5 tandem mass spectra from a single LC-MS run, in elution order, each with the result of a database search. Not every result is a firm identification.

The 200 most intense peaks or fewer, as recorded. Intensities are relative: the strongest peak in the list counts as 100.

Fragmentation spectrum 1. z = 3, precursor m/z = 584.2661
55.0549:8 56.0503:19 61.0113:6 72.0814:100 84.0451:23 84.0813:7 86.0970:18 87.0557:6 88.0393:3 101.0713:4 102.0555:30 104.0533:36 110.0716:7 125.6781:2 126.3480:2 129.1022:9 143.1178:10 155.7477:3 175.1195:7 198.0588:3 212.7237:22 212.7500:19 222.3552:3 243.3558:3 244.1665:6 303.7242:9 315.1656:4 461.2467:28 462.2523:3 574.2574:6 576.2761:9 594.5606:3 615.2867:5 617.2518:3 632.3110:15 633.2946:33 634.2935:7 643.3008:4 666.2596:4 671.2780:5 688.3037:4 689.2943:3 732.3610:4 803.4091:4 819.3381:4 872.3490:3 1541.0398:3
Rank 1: KGEMQNMEAVGN(+0.98)GQTR
Confidence in the match: confident
Modified residues: deamidation on N12 | Bond coverage: 10 of 15 | Order not fixed by the main ion series: K1-E3, M4-Q5, G13-T15
Explained peaks: immonium V at 72.0814, immonium E-H2O at 84.0451, immonium K-NH3 at 84.0813, immonium N at 87.0557, immonium Q at 101.0713, immonium E at 102.0555, immonium M at 104.0533, y1 at 175.1195, b3 at 315.1656, y4 at 461.2467, y4+i at 462.2523, b5 at 574.2574, y5 at 576.2761, y6-H2O at 615.2867, y6 at 633.2946, y6+i at 634.2935, b6-NH3 at 671.2780, b6 at 688.3037, y7 at 732.3610, y8 at 803.4091, b7 at 819.3381

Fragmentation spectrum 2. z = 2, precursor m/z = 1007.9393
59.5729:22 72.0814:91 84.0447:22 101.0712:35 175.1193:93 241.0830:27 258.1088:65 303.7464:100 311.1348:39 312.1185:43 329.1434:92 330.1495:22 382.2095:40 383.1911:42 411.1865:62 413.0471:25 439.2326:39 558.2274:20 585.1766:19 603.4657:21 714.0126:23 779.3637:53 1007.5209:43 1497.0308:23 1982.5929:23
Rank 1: QEAVM(+15.99)TQGDQMPNETYR picked at isotope +1
Confidence in the match: likely
Runners-up: QEAVMTQGDQM(+15.99)PNETYR picked at isotope +1, unlikely
Too few site-determining ions to place the modification firmly.
Explained peaks under the best match: immonium V at 72.0814, immonium E-H2O at 84.0447, a1 at 101.0712, y1 at 175.1193, b2-NH3 at 241.0830, b2 at 258.1088, b3-H2O at 311.1348, b3-NH3 at 312.1185, b3 at 329.1434, b3+i at 330.1495, b4-NH3 at 411.1865, y3 at 439.2326, b5-NH3 at 558.2274, y6 at 779.3637

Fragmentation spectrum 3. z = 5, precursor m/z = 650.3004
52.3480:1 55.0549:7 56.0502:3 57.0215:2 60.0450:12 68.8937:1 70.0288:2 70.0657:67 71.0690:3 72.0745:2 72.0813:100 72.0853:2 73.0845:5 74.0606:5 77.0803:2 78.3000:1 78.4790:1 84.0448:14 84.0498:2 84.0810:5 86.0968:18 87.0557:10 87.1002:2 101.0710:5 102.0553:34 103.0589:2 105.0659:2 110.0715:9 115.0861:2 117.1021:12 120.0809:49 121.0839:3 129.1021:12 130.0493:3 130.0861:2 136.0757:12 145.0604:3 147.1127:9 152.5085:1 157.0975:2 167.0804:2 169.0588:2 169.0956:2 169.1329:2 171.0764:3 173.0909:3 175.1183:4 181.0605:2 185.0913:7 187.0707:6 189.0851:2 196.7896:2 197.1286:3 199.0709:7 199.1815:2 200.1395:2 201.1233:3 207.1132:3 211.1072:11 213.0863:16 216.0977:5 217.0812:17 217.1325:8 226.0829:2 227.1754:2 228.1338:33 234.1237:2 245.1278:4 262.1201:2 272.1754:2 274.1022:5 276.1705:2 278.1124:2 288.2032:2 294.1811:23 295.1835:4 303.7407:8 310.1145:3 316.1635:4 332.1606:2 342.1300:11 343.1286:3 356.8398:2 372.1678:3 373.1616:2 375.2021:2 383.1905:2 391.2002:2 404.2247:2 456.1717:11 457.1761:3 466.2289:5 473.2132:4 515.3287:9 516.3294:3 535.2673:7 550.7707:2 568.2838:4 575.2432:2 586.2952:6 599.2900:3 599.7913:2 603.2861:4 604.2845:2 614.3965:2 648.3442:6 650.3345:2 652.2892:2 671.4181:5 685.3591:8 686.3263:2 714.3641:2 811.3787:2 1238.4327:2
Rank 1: AYHTLVSGESEVPDENFSSPFAAAHHGDFK picked at isotope +1
Confidence in the match: likely
Runners-up: AYHTLVSGESEVPDEN(+0.98)FSSPFAAAHHGDFK, unlikely
Deamidation and a 13C precursor both add about 1 Da.
Explained peaks under the best match: immonium S at 60.0450, immonium P at 70.0657, immonium P+i at 71.0690, immonium V at 72.0813, immonium V+i at 73.0845, y1^2 at 74.0606, immonium E-H2O at 84.0448, immonium K-NH3 at 84.0810, immonium L/I at 86.0968, immonium N at 87.0557, immonium L/I+i at 87.1002, immonium E at 102.0553, immonium E+i at 103.0589, immonium H at 110.0715, immonium F at 120.0809, immonium F+i at 121.0839, y1-H2O at 129.1021, y1-NH3 at 130.0861, immonium Y at 136.0757, SG internal at 145.0604, y1 at 147.1127, SP-CO internal at 157.0975, SP-H2O internal at 167.0804, GE-H2O internal at 169.0588, VP-CO internal at 169.1329, SP internal at 185.0913, GE internal at 187.0707, ES-CO internal at 189.0851, VP internal at 197.1286, ES-H2O internal at 199.0709, a2 at 207.1132, PD internal at 213.0863, ES internal at 217.0812, PF-CO internal at 217.1325, NF-CO internal at 234.1237, PF internal at 245.1278, NF internal at 262.1201, SGE internal at 274.1022, y2-H2O at 276.1705, y2 at 294.1811, y2+i at 295.1835, HGD internal at 310.1145, PFA internal at 316.1635, SPF internal at 332.1606, PDE internal at 342.1300, b3 at 372.1678, y3-H2O at 391.2002, PDEN internal at 456.1717, PDEN internal+i at 457.1761, y4 at 466.2289, b4 at 473.2132, y10^2 at 550.7707, b5-H2O at 568.2838, b5 at 586.2952, y11^2 at 599.2900, y11^2+i at 599.7913, y5 at 603.2861, y5+i at 604.2845, b6 at 685.3591, y13^2 at 686.3263, y7 at 811.3787

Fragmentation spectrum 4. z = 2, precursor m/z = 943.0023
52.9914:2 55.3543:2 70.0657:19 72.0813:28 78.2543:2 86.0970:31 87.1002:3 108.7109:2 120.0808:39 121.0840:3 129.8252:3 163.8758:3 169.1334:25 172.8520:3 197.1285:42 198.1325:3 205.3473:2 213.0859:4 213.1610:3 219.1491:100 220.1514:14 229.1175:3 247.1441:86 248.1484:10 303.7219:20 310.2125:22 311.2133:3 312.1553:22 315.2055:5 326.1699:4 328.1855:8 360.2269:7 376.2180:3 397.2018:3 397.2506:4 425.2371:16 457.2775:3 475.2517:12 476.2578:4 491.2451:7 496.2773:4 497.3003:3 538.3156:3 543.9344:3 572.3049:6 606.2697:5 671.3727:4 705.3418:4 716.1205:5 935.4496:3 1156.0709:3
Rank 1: FVIDPVLPAN(+0.98)LVDDQTK
Confidence in the match: probable
Modified residues: deamidation on N10 | Bond coverage: 9 of 16 | Order not fixed by the main ion series: F1-V2, L7-L11, Q15-K17
Explained peaks: immonium P at 70.0657, immonium V at 72.0813, immonium L/I at 86.0970, immonium L/I+i at 87.1002, immonium F at 120.0808, immonium F+i at 121.0840, PV-CO internal at 169.1334, PV internal at 197.1285, PV internal+i at 198.1325, DP internal at 213.0859, VI internal at 213.1610, a2 at 219.1491, a2+i at 220.1514, ID internal at 229.1175, b2 at 247.1441, b2+i at 248.1484, PVL internal at 310.2125, PVL internal+i at 311.2133, DPV internal at 312.1553, IDP internal at 326.1699, VID internal at 328.1855, b3 at 360.2269, y3 at 376.2180, VIDP internal at 425.2371, b4 at 475.2517, b4+i at 476.2578, y4 at 491.2451, PAN(+0.98)LV internal at 496.2773, b5 at 572.3049, y5 at 606.2697, b6 at 671.3727, y6 at 705.3418

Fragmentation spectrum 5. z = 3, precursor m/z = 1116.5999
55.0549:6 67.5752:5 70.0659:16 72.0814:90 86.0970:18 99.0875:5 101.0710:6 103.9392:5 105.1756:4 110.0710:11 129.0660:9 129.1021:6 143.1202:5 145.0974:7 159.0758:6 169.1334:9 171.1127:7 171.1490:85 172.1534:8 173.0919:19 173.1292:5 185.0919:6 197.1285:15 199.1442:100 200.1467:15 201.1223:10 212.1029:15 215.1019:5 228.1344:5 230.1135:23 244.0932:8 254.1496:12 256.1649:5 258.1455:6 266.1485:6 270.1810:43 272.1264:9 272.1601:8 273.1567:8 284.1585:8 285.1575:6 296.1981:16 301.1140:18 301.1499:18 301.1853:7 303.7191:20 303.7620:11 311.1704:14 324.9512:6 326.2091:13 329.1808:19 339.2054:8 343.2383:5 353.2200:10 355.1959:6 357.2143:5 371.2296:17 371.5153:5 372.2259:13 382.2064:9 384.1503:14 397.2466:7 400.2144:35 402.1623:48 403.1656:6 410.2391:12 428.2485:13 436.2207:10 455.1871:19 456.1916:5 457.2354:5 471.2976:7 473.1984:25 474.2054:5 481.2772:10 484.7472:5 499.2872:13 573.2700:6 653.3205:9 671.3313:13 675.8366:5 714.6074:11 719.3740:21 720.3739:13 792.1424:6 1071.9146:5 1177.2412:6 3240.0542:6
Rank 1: VVATGAGDPSPFLEELHAAGVTVIPVVPSVSMAK picked at isotope +2
Confidence in the match: possible
Explained peaks: immonium P at 70.0659, immonium V at 72.0814, immonium L/I at 86.0970, GA-CO internal at 101.0710, immonium H at 110.0710, GA internal at 129.0660, y1-H2O at 129.1021, AT-CO internal at 145.0974, TG internal at 159.0758, PV-CO internal at 169.1334, VA internal at 171.1127, a2 at 171.1490, a2+i at 172.1534, AT internal at 173.0919, PS internal at 185.0919, PV internal at 197.1285, b2 at 199.1442, b2+i at 200.1467, y2-NH3 at 201.1223, ATG-H2O internal at 212.1029, AGV internal at 228.1344, ATG internal at 230.1135, AGD internal at 244.0932, VAT-H2O internal at 254.1496, GVT internal at 258.1455, VPS-H2O internal at 266.1485, b3 at 270.1810, VAT internal at 272.1601, VPS internal at 284.1585, PVV internal at 296.1981, GAGD internal at 301.1140, ATGA internal at 301.1499, VATG internal at 329.1808, b4-H2O at 353.2200, GVTV internal at 357.2143, b4 at 371.2296, b5-H2O at 410.2391, b5 at 428.2485, y4 at 436.2207, b6-H2O at 481.2772, b6 at 499.2872, PSVSMA internal at 573.2700, b8-H2O at 653.3205, b8 at 671.3313, y7 at 719.3740, y7+i at 720.3739

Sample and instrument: The biological material was derived from Fructobacillus tropaeoli. The study examines how the lactic acid bacterium Fructobacillus tropaeoli CRL 2034 makes selenoproteins. Cells were grown with 0 or 5 ppm selenium, and their cell-free extracts were separated by size-exclusion chromatography with selenium detection by ICP-MS. The main selenium peak was then digested and analysed by shotgun proteomics. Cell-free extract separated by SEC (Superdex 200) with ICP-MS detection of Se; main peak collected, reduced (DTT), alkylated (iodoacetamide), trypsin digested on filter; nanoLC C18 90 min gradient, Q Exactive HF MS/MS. Proteolysis was carried out with trypsin. The instrument in this experiment was Q Exactive HF; ions were fragmented by HCD.